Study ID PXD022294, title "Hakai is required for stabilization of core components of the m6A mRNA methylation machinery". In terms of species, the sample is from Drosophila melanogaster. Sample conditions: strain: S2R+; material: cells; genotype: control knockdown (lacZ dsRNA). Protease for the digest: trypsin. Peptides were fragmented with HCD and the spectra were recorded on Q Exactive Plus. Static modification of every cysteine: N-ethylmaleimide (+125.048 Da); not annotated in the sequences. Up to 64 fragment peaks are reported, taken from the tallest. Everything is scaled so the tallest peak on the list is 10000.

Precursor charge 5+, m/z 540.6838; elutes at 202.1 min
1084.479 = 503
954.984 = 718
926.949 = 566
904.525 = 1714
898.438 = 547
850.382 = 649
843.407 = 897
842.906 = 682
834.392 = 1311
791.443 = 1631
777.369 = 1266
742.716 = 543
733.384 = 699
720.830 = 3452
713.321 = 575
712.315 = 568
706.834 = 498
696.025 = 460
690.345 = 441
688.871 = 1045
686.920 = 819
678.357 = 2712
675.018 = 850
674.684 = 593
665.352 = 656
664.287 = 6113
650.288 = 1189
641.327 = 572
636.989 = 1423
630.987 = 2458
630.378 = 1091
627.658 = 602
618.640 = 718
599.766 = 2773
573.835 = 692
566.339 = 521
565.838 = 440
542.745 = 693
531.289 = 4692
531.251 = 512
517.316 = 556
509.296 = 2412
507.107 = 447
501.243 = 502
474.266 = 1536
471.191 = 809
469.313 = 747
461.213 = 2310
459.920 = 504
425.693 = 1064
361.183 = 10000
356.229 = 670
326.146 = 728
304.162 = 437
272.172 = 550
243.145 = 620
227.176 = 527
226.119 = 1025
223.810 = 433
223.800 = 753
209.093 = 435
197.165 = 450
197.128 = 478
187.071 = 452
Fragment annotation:
304.16  y2 +ER
361.18  y3 +G
474.27  y4 +I
531.29  y5 +G
678.36  y6 +F
791.44  y7 +I
904.53  y8 +L
573.84  y10^2 +NK
630.38  y11^2 +L
686.92  y12^2 +L
501.24  b4
713.32  b6 +PD
850.38  b7 +H
425.69  b7^2
461.21  b8^2 +A
1084.48  b9 +Y
542.75  b9^2
599.77  b10^2 +N
664.29  b11^2 +E
720.83  b12^2 +L
777.37  b13^2 +L
834.39  b14^2 +N
898.44  b15^2 +K
954.98  b16^2 +L
636.99  b16^3
674.68  b17^3 +I
742.72  b19^3 +FG
712.32  b12-17^2
187.07  internal GE
227.18  internal LL
243.15  internal NK
356.23  internal LNK
469.31  internal LLNK
675.02  b17^3 iso1
Proposed sequence: TENRPDHAYNELLNKLIFGIGER
Posterior probability: 0.99
Formula: C119H187N35O37
Theoretical neutral mass: 2698.3827 Da
Precursor error: -0.0 ppm
Intensity explained: 71%
Protein: Symplekin (Sym, Q8MSU4)
Species: Drosophila melanogaster
Order not fixed by the main ion series: T1-R4, P5-D6, E22-R23